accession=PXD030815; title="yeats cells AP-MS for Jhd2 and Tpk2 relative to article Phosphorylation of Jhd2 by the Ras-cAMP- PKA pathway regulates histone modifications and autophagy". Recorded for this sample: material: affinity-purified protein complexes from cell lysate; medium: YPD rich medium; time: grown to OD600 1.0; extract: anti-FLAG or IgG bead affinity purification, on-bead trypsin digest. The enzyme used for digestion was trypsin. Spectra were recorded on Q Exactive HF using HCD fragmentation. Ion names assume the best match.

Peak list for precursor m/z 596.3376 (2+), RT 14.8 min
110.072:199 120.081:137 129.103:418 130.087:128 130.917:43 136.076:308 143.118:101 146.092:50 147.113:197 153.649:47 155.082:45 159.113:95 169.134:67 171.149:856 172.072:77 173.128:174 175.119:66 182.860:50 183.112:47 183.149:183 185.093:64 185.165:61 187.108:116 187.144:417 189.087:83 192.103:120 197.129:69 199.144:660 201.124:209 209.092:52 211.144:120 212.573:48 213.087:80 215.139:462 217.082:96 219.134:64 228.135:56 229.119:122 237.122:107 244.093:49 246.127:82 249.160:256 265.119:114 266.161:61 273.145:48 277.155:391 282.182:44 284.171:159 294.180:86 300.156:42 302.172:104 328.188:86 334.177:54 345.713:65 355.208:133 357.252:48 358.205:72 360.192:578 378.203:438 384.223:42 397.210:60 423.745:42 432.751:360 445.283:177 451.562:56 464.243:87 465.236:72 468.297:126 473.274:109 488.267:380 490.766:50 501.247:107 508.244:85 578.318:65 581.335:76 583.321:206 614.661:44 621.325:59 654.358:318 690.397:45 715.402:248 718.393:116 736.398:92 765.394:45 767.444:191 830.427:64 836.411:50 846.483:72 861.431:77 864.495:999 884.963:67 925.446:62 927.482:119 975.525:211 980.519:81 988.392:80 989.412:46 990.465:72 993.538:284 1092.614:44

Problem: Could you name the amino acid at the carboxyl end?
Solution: Lysine [K].

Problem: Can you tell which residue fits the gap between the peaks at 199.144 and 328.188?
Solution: The gap amounts to 129.044; the matching residue is glutamate (E) at residue mass 129.043.

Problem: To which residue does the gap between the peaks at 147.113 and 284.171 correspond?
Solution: They sit 137.058 apart, and that matches histidine (H) (residue mass 137.059).

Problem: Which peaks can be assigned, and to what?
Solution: 147.113 y1 | 284.171 y2 | 355.208 y3 | 468.297 y4 | 583.321 y5 | 654.358 y6 | 767.444 y7 | 384.223 y7²⁺ | 864.495 y8 | 432.751 y8²⁺ | 993.538 y9 | 1092.614 y10 | 199.144 b2 | 328.188 b3 | 129.103 y1-H2O | 130.087 y1-NH3 | 266.161 y2-H2O | 846.483 y8-H2O | 423.745 y8-H2O²⁺ | 975.525 y9-H2O | 488.267 y9-H2O²⁺ | 171.149 a2 | 282.182 internal PLA | 300.156 internal LAD | 397.210 internal PLAD | 110.072 imm. H

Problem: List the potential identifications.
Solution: VVEPLADIAHK (very strong)

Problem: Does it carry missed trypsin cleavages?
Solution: None present.

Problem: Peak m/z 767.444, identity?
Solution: At m/z 767.444: y7, corresponding to the last 7 residues (LADIAHK), charge 1+.

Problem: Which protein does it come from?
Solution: Acetyl-CoA carboxylase (ACC1, Q00955), residues 903 to 913.

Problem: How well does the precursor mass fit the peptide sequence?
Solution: Theoretical m/z 596.3402; mass error -4.4 ppm.